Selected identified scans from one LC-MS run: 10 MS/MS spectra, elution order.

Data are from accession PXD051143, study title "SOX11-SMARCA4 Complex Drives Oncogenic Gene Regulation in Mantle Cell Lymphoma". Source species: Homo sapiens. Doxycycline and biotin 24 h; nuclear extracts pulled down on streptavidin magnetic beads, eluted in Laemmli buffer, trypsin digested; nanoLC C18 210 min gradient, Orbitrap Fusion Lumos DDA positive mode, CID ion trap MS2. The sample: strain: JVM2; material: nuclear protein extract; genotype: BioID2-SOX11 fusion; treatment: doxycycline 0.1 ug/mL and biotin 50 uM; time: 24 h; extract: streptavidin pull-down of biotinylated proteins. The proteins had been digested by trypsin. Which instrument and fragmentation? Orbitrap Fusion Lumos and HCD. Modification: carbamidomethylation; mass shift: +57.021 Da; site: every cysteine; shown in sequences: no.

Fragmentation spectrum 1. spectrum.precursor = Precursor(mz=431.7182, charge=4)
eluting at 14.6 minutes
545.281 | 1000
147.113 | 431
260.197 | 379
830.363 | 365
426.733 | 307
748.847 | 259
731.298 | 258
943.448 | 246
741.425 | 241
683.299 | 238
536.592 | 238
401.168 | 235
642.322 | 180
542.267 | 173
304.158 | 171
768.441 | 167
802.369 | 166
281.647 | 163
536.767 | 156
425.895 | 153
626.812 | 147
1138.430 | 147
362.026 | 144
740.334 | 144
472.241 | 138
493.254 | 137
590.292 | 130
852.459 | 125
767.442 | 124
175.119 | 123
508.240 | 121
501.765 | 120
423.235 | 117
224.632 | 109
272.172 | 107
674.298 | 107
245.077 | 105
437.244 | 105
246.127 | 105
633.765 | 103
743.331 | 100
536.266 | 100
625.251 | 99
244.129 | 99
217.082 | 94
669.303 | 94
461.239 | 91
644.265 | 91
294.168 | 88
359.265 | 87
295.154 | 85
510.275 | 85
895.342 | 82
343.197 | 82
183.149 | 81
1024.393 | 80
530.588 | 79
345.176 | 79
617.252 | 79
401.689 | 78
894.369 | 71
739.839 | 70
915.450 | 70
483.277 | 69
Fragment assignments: y1 (147.113), y2 (260.197), b3 (343.197), y3 (359.265), y7++ (437.244), b4 (472.241), y8-NH3++ (493.254), y8++ (501.765), y9-NH3++ (536.767), y13+++ (542.267), y9++ (545.281), y10++ (626.812), b11-H2O++ (674.298), b11++ (683.299), y12-H2O++ (739.839), y12-NH3++ (740.334), y12++ (748.847)
Proposed sequence: VKDEYSERDENVLK
Certainty: near certain, 99%
Formula: C73H118N20O28 | Error: +0.7 ppm | Backbone bonds with an ion: 10 of 13 | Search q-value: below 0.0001 | Measured neutral mass: 1722.844 Da

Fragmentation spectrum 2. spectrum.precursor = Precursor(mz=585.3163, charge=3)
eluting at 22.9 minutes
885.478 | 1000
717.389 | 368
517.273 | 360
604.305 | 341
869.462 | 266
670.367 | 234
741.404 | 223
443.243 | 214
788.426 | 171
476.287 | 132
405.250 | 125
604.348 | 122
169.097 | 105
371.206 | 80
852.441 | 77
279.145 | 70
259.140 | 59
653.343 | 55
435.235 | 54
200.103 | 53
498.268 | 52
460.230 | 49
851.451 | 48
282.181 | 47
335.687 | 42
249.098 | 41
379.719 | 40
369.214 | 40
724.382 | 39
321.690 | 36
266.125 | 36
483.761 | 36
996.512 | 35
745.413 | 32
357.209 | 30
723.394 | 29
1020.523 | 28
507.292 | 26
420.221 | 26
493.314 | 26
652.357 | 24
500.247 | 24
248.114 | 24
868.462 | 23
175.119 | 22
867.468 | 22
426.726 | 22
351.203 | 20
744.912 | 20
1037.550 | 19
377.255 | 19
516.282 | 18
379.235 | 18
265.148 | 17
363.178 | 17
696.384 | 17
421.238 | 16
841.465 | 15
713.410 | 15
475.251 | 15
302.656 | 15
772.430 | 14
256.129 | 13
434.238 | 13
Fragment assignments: internal PA (169.097), y1 (175.119), internal AQ (200.103), b2-H2O (248.114), b2-NH3 (249.098), internal SPA (256.129), y5++ (259.140), b2 (266.125), b5++ (279.145), internal PLA (282.181), y6++ (302.656), b6++ (335.687), b3 (363.178), internal PALS (369.214), b7++ (371.206), internal PPLA (379.235), internal PPPL (405.250), y4 (420.221), b8-NH3++ (426.726), y9-H2O++ (434.238), b8++ (435.235), y9++ (443.243), b4 (460.230), b9-NH3++ (475.251), internal PPPLA (476.287), b9++ (483.761), y10-H2O++ (498.268), y5-NH3 (500.247), internal PPLAQ (507.292), y5 (517.273), y6 (604.305), internal PPPLAQ (604.348), b6-H2O (652.357), b6-NH3 (653.343), b6 (670.367), y14++ (696.384), a7 (713.410), y7 (717.389), b7-H2O (723.394), b7-NH3 (724.382), b7 (741.404), y15++ (744.912), y15++ isotope (745.413), y8 (788.426), a8 (841.465), b8-H2O (851.451), b8-NH3 (852.441), y9-H2O (867.468), b8 (869.462), y9 (885.478), y10-NH3 (996.512), b10-NH3 (1020.523), b10 (1037.550)
Proposed sequence: QHPPPLAQPALSPASSR
Certainty: near certain, 99%
Formula: C77H124N24O23 | Error: -0.0 ppm | Backbone bonds with an ion: 13 of 16 | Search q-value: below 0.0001 | Measured neutral mass: 1752.927 Da

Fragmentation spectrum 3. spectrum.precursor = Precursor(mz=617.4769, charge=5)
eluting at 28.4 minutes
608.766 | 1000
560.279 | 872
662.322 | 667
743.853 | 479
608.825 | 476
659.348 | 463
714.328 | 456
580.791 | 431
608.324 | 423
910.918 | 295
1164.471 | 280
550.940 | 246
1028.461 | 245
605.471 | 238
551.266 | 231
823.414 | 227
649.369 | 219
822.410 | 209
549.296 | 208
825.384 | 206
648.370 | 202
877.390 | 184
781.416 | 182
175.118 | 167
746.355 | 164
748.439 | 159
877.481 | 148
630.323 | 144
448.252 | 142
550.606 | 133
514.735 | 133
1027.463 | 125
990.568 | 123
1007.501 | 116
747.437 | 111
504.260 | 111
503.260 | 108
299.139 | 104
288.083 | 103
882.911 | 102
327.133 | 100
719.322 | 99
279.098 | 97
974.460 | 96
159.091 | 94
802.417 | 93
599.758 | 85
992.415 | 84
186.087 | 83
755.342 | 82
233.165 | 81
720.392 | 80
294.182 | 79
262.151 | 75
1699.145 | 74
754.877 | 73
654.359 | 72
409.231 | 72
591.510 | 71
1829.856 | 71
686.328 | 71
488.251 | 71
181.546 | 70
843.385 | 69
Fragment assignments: y1 (175.118), internal DGD (288.083), y3 (409.231), y8++ (488.251), b4 (551.266), y10++ (580.791), y11-CH4SO++ (630.323), y11++ (662.322), b5 (714.328), y12++ (743.853), y6 (781.416), y13++ (825.384), b6 (877.390), y15++ (910.918), b7 (992.415), p+++ (1028.461), b9 (1164.471)
Proposed sequence: KVCYYYDGDVGNYYYGQGHPM[Oxidation]KPHR
Certainty: near certain, 99%
Formula: C139H191N37O40S2 | Error: -0.3 ppm | Backbone bonds with an ion: 14 of 24 | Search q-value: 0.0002 | Measured neutral mass: 3082.348 Da

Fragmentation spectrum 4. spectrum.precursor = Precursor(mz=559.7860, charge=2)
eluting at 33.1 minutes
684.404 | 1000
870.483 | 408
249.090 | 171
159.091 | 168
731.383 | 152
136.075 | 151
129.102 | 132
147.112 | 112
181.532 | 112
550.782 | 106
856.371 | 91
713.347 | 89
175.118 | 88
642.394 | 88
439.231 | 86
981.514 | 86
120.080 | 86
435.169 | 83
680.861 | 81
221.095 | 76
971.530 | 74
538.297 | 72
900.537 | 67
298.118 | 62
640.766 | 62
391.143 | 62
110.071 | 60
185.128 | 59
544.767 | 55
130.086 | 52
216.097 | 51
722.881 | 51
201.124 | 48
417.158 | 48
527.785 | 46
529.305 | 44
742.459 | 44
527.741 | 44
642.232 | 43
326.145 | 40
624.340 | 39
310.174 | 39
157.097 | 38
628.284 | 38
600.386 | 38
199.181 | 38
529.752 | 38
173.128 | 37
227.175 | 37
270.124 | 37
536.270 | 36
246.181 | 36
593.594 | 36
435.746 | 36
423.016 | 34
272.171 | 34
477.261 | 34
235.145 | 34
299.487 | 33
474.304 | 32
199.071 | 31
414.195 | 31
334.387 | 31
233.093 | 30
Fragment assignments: y1-H2O (129.102), y1-NH3 (130.086), y1 (147.112), imm(W) (159.091), a2 (221.095), y2 (246.181), b2 (249.090), internal PNN (326.145), b3-H2O (417.158), b3 (435.169), y7++ (435.746), internal PNNI (439.231), y8-H2O++ (477.261), p-CH4SO++ (527.785), internal PNNIV (538.297), p-H2O++ (550.782), y6 (684.404), b7-NH3 (856.371), y7 (870.483), y8 (971.530)
Proposed sequence: M[Oxidation]TWPNNIVK
Certainty: near certain, 99%
Formula: C50H79N13O14S | Error: -1.4 ppm | Backbone bonds with an ion: 5 of 8 | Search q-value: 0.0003 | Measured neutral mass: 1117.557 Da

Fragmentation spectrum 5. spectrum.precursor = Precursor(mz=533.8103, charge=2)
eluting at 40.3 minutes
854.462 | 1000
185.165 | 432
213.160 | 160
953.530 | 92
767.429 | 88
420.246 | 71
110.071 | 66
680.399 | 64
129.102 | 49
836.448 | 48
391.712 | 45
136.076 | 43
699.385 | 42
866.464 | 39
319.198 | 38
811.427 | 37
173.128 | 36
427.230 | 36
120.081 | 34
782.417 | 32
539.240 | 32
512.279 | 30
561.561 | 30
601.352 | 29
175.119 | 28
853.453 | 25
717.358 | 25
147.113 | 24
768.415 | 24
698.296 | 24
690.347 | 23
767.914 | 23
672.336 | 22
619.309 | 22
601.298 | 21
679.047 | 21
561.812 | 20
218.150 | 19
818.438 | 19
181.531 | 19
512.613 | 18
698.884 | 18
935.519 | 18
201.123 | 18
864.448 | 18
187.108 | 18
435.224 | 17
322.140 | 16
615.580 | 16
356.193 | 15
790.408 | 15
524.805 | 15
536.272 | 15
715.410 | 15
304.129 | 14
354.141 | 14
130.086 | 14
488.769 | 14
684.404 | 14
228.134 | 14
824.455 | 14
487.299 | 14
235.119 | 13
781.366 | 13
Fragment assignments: imm(F) (120.081), y1-H2O (129.102), y1-NH3 (130.086), y1 (147.113), a2 (185.165), internal VS (187.108), y2-NH3 (201.123), b2 (213.160), y2 (218.150), internal SSF-H2O (304.129), y3 (319.198), internal SSF (322.140), y4 (420.246), internal SSFL (435.224), p-H2O++ (524.805), y6 (680.399), y7 (767.429), y8-H2O (836.448), y8 (854.462), y9-H2O (935.519), y9 (953.530)
Proposed sequence: LVSSFLTTAK
Certainty: near certain, 99%
Formula: C49H83N11O15 | Error: -0.9 ppm | Backbone bonds with an ion: 8 of 9 | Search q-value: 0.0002 | Measured neutral mass: 1065.606 Da

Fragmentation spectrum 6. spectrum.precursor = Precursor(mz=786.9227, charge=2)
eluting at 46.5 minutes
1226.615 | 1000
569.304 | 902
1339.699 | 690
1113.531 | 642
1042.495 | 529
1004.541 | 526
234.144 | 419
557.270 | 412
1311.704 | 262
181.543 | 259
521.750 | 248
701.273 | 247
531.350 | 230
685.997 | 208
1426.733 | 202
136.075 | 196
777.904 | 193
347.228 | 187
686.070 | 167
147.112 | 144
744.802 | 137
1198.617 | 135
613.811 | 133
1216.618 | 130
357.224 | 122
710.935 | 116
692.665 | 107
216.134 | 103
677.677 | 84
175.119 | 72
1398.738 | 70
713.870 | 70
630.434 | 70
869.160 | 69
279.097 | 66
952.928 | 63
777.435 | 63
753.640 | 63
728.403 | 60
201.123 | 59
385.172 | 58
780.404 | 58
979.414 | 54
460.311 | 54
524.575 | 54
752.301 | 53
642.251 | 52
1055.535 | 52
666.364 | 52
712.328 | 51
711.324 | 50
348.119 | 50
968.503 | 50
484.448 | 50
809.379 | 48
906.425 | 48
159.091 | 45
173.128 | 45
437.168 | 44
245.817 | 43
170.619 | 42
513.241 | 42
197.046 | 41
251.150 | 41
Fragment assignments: y1 (147.112), a2 (173.128), b2 (201.123), y2-H2O (216.134), y2 (234.144), y3 (347.228), b3 (357.224), y4 (460.311), b9-NH3++ (513.241), b9++ (521.750), y5 (531.350), b10++ (557.270), b5 (569.304), b11++ (613.811), b13++ (713.870), b7 (780.404), y9 (1004.541), b9 (1042.495), b10 (1113.531), y11-H2O (1198.617), y11 (1216.618), b11 (1226.615), a12 (1311.704), b12 (1339.699), a13 (1398.738), b13 (1426.733)
Proposed sequence: SLRPDPNFDALISK
Certainty: near certain, 99%
Formula: C70H113N19O22 | Error: +0.1 ppm | Backbone bonds with an ion: 9 of 13 | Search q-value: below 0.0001 | Measured neutral mass: 1571.831 Da

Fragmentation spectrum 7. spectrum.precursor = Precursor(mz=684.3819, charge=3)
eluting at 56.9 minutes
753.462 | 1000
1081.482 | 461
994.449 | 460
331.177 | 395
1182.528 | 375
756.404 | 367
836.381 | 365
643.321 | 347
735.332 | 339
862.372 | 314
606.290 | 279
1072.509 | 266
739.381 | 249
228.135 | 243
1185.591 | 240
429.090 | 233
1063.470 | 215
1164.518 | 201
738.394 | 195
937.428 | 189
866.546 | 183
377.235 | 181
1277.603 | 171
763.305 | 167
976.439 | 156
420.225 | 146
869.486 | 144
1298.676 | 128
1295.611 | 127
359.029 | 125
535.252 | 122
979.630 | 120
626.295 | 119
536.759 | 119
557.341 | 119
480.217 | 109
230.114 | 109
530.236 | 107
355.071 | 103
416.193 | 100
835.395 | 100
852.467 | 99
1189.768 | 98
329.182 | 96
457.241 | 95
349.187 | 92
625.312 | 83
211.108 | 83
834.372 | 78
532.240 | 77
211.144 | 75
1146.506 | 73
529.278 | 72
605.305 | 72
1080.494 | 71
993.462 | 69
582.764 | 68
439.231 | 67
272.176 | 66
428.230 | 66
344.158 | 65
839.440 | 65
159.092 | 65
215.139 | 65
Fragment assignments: y7++ (377.235), b9++ (480.217), b10++ (536.759), y5 (557.341), y7 (753.462), b7 (763.305), b8 (862.372), y8 (866.546), y9 (979.630), b10 (1072.509), b11 (1185.591), y11 (1189.768), b12 (1298.676)
Proposed sequence: AREDSGM[Oxidation]VPLIIPVSVPVR
Certainty: very likely, 90%
Formula: C90H155N25O27S | Error: -0.3 ppm | Backbone bonds with an ion: 7 of 18 | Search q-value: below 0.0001 | Measured neutral mass: 2050.124 Da

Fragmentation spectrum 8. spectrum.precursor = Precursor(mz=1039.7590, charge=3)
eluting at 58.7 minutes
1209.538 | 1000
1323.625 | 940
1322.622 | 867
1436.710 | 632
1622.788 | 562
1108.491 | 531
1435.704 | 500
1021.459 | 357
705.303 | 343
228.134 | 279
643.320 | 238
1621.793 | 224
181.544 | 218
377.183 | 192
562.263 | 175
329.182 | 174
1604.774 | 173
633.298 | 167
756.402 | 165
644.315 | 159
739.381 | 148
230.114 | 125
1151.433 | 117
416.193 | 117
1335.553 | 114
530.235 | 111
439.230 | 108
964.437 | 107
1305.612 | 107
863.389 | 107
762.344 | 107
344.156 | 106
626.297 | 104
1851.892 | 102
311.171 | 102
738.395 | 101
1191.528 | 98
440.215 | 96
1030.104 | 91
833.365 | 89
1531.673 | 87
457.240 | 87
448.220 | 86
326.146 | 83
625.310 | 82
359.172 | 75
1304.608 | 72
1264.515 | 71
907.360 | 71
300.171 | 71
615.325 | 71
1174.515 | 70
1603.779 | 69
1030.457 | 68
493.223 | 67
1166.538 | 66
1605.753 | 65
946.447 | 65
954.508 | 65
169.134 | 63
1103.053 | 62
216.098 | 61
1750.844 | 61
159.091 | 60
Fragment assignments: imm(W) (159.091), y3 (493.223), y5 (705.303), y7 (907.360), y9 (1151.433), y10 (1264.515), y11 (1335.553), y13 (1531.673)
Proposed sequence: EALDTEEGEFM[Oxidation]ACSPVALDESDPDWCK
Certainty: very likely, 90%
Formula: C130H193N31O52S3 | Error: -0.7 ppm | Backbone bonds with an ion: 7 of 26 | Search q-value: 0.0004 | Measured neutral mass: 3116.255 Da

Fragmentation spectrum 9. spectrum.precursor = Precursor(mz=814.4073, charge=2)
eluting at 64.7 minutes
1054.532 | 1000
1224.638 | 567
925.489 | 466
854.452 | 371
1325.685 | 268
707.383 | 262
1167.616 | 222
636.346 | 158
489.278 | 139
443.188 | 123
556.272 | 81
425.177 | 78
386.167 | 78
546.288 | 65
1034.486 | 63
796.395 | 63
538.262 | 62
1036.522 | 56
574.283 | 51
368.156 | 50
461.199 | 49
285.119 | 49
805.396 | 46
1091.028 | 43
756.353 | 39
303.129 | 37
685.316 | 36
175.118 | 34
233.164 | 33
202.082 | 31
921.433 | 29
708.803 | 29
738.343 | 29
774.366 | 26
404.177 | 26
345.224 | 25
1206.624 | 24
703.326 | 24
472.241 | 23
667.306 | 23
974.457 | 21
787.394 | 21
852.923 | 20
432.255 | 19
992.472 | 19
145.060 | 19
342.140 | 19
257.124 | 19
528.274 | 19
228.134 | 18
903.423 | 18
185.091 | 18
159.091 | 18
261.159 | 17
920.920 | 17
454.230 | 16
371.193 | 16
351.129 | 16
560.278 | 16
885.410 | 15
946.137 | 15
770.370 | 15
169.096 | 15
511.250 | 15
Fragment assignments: b2 (145.060), y1 (175.118), b3 (202.082), b4-H2O (285.119), b4 (303.129), y3 (345.224), internal GIEA (371.193), b5-H2O (386.167), b5 (404.177), y4 (432.255), b6-H2O (443.188), b6 (461.199), y5 (489.278), a7 (546.288), b7-H2O (556.272), b7 (574.283), y6 (636.346), b8-H2O (685.316), b8 (703.326), y7 (707.383), b9-H2O (756.353), b9 (774.366), p-H2O++ (805.396), y8 (854.452), b10-H2O (903.423), b10 (921.433), y9 (925.489), b11-H2O (974.457), b11 (992.472), y10-H2O (1036.522), y10 (1054.532), y11 (1167.616), y12-H2O (1206.624), y12 (1224.638), y13 (1325.685)
Proposed sequence: SGGTTGIEAFAFGSGLR
Certainty: near certain, 99%
Formula: C71H110N20O24 | Error: -0.1 ppm | Backbone bonds with an ion: 14 of 16 | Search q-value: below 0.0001 | Measured neutral mass: 1626.800 Da

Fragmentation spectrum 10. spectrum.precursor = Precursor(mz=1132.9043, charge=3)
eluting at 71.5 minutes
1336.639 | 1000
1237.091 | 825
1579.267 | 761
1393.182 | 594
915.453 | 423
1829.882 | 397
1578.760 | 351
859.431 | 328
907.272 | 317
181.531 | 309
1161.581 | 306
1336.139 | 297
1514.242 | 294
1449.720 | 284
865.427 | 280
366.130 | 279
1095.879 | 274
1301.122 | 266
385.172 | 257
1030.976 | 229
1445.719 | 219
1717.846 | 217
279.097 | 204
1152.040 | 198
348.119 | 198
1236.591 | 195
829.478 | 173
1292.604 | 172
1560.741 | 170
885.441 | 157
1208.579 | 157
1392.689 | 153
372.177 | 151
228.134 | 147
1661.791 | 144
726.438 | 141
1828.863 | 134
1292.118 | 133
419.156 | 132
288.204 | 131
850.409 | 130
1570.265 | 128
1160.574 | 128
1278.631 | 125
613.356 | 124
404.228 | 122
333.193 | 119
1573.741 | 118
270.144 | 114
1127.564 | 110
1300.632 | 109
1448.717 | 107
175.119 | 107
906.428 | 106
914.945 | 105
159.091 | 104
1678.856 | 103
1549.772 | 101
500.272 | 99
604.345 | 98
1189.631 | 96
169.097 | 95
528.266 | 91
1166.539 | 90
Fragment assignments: y1 (175.119), y2 (288.204), b4 (500.272), b5 (613.356), b6 (726.438), y7 (829.478), y10 (1160.574), y22++ (1236.591), y23-NH3++ (1292.118), y23++ (1300.632), y24++ (1336.139), y25++ (1392.689)
Proposed sequence: IKEELIAQGLLESEDRPAEDSEDEVLAELR
Certainty: very likely, 90%
Formula: C144H238N38O56 | Error: -1.0 ppm | Backbone bonds with an ion: 9 of 29 | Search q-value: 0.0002 | Measured neutral mass: 3395.691 Da